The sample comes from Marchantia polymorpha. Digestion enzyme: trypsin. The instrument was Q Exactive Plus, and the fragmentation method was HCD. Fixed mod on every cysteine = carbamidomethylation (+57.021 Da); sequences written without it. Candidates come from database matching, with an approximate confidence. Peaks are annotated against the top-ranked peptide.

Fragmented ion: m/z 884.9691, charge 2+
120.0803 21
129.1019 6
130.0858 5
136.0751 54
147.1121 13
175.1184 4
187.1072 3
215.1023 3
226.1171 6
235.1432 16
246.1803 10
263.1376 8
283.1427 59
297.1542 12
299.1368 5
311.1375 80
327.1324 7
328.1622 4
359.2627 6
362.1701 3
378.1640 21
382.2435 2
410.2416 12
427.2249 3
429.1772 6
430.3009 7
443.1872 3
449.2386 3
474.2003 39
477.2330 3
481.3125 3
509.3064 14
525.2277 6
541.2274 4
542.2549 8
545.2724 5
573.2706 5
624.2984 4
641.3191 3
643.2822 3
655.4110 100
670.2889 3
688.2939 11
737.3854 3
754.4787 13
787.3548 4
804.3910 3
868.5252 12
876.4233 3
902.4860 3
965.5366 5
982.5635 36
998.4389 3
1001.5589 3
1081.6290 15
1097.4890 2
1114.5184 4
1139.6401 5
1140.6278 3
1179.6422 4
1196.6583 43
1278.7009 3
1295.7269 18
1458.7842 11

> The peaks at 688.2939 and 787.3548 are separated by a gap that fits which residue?
Between the peaks lies a gap of 99.0609, matching valine (V), for which the residue mass is 99.0684.

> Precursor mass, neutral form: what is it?
Result 1767.924 Da; calc: (m/z − 1.00728) × 2.

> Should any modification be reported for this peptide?
No, none to report.

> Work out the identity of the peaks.
y1 +K = 147.11, y2 +V = 246.18, y3 +L = 359.26, y4 +A = 430.30, y6 +PQ = 655.41, y7 +V = 754.48, y8 +N = 868.53, y9 +N = 982.56, y10 +V = 1081.63, y11 +D = 1196.66, y12 +V = 1295.73, y13 +Y = 1458.78, b2 +FY = 311.14, b3 +Y = 474.20, b4 +V = 573.27, b5 +D = 688.29, b6 +V = 787.35, b9 +NNV = 1114.52, y1-H2O = 129.10, y1-NH3 = 130.09, y9-NH3 = 965.54, y11-NH3 = 1179.64, y12-NH3 = 1278.70, b5-H2O = 670.29, b9-NH3 = 1097.49, a2 = 283.14, a4 = 545.27, int. VD-CO = 187.11, int. VD = 215.10, int. PQ = 226.12, int. YV-CO = 235.14, int. YV = 263.14, int. PQA = 297.15, int. YY-CO = 299.14, int. YY = 327.13, int. VNN = 328.16, int. YVD = 378.16, int. VNNV = 427.22, int. DVNN = 443.19, int. YVDV = 477.23, int. PQALV = 509.31, int. YYVD = 541.23, imm(F) = 120.08, imm(Y) = 136.08

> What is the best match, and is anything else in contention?
FYYVDVNNVPQALVK
Certainty: confident

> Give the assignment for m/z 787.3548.
At m/z 787.3548 the ion is b6, which denotes the first 6 residues (FYYVDV), charge 1+.

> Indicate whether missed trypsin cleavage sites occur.
No, none.

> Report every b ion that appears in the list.
b2, b3, b4, b5, b6 and b9.